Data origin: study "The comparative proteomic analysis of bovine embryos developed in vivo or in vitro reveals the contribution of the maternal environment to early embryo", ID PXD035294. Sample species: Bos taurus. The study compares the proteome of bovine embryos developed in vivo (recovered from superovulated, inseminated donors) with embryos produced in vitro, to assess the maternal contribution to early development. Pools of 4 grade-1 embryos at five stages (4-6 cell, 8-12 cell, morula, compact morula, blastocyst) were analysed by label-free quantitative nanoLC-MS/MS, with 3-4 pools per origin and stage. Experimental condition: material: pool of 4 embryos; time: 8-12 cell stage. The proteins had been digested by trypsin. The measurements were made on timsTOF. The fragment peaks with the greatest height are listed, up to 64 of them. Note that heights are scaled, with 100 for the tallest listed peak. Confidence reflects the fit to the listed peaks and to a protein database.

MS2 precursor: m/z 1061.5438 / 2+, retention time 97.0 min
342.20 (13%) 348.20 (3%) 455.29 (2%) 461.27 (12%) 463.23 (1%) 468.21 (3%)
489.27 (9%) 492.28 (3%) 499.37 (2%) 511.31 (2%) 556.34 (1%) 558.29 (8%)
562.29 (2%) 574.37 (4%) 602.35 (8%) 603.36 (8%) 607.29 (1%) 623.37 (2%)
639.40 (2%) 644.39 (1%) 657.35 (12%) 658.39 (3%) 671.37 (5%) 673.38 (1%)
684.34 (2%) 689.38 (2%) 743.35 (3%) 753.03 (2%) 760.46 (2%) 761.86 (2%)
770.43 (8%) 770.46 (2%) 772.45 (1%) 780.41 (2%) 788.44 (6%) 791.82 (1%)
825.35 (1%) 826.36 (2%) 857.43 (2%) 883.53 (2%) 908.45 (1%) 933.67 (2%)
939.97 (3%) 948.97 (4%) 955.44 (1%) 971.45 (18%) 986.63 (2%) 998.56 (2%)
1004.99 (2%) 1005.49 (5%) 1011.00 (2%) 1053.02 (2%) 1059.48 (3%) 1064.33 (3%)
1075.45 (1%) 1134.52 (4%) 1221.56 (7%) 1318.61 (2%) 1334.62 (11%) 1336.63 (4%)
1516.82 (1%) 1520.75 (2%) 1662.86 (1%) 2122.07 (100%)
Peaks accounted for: 743.35: y6, 971.45: y8 +DL, 1134.52: y9 +Y, 1221.56: y10 +S, 1334.62: y11 +L, 1520.75: y13 +SV, 1004.99: y17(2+), 342.20: b3 +LLD, 489.27: b4 +F, 602.35: b5 +I, 689.38: b6 +S, 788.44: b7 +V, 1516.82: b13, 671.37: b6-H2O, 770.43: b7-H2O, 883.53: b8-H2O, 461.27: a4, 760.46: a7, 1053.02: precursor-NH3(2+), 2122.07: precursor
Suggested sequence: LLDFISVLSYDLHGSWEK
Confidence: near certain
Modified residues: none | Formula: C100H148N22O29 | Theoretical neutral mass: 2121.0783 Da | Mass error: -2.5 ppm | Intensity explained: 65% | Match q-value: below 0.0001 | Protein match: Oviduct-specific glycoprotein (OVGP1, Q28042) | Position in protein: 201-218 | Protein's organism: Bos taurus | Measured neutral mass: 2121.073 Da | Stretches of unproven order: L2-D3, D11-L12, G14-K18